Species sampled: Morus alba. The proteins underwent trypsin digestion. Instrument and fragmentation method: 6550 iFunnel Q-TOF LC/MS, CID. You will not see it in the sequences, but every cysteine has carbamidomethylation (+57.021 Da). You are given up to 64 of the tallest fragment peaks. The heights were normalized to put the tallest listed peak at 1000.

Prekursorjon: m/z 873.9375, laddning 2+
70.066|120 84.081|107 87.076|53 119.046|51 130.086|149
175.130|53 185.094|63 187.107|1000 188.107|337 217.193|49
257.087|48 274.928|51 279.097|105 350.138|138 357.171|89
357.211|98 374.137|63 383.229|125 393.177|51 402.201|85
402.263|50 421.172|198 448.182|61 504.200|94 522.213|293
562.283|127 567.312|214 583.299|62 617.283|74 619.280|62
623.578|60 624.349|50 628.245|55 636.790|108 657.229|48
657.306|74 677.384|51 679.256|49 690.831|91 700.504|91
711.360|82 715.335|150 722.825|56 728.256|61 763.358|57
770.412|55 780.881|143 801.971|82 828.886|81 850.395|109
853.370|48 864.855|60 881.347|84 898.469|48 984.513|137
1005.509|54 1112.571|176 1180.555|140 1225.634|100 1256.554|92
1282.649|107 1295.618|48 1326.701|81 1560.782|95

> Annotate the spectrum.
187.11: y2 +PA | 383.23: y4 +PV | 567.31: y6 +PS | 984.51: y10 | 1112.57: y11 +Q | 1225.63: y12 +L | 1326.70: y13 +T | 279.10: b2 +DY | 350.14: b3 +A | 421.17: b4 +A | 522.21: b5 +T | 763.36: b7 +LQ | 850.40: b8 +S | 1180.56: b11 +SSR | 1560.78: b15 | 780.88: b15(2+) | 504.20: b5-H2O | 617.28: b6-H2O | 722.83: b14-NH3(2+) | 393.18: a4 | 357.21: internal AATL | 70.07: immonium P

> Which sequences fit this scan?
DYAATLQSSSRPSPVPA
Probability: 99%
Could also be: nothing close

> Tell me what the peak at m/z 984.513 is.
The peak at m/z 984.513 comes from y10, that is, the last 10 residues (SSSRPSPVPA), charge 1+.

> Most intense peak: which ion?
The peak at m/z 187.107 is y2: the last 2 residues (PA), charge 1+.